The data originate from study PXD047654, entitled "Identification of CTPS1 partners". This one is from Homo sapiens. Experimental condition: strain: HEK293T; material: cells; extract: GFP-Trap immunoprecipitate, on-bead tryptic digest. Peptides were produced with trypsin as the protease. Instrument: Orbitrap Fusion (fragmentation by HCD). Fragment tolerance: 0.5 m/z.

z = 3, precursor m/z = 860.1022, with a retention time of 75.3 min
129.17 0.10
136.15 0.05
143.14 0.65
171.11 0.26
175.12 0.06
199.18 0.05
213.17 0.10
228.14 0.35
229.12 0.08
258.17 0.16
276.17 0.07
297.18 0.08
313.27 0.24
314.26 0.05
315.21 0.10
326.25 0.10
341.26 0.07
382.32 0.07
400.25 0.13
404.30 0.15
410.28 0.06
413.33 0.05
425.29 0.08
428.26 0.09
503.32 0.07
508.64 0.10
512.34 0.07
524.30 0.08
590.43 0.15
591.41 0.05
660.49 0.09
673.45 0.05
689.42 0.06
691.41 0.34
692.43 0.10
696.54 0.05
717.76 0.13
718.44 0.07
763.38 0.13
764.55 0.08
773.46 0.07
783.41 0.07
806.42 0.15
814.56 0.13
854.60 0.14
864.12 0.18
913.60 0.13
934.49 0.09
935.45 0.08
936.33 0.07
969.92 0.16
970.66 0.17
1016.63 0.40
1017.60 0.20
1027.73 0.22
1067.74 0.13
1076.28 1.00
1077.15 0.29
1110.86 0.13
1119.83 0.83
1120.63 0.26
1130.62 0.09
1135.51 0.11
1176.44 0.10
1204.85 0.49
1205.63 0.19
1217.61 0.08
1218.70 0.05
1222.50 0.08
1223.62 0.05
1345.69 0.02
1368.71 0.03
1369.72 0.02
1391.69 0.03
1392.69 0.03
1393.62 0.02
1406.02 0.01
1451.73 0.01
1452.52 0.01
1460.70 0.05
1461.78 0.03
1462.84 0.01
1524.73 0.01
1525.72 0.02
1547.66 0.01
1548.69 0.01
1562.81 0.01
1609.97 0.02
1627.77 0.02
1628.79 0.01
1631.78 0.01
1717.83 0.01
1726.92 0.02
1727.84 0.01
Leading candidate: GLGLSPDLVVCRC(triox)SNPLDTSVKEK (75%); or GLGLSPDLVVC(triox)RCSNPLDTSVKEK (15%)
Too few site-determining ions to place the modification firmly.
Source protein: CTP synthase 1 (CTPS1, P17812)
Neutral mass: 2577.285 Da
Fragment annotation under the best match: 276.17 = y2 | 404.30 = y3 | 503.32 = y4 | 590.43 = y5 | 691.41 = y6 | 806.42 = y7 | 1016.63 = y9 | 1130.62 = y10 | 1217.61 = y11 | 1368.71 = y12 | 1524.73 = y13 | 1627.77 = y14 | 814.56 = y14²⁺ | 864.12 = y15²⁺ | 913.60 = y16²⁺ | 969.92 = y17²⁺ | 1027.73 = y18²⁺ | 1076.28 = y19²⁺ | 717.76 = y19³⁺ | 1119.83 = y20²⁺ | 1176.44 = y21²⁺ | 1204.85 = y22²⁺ | 171.11 = b2 | 228.14 = b3 | 341.26 = b4 | 428.26 = b5 | 1562.81 = b15 | 129.17 = y1-H2O | 258.17 = y2-H2O | 673.45 = y6-H2O | 410.28 = b5-H2O | 934.49 = b10-NH3 | 143.14 = a2 | 313.27 = a4 | 400.25 = a5 | 591.41 = y5 iso1 | 692.43 = y6 iso1 | 1017.60 = y9 iso1 | 1218.70 = y11 iso1 | 1369.72 = y12 iso1 | 1628.79 = y14 iso1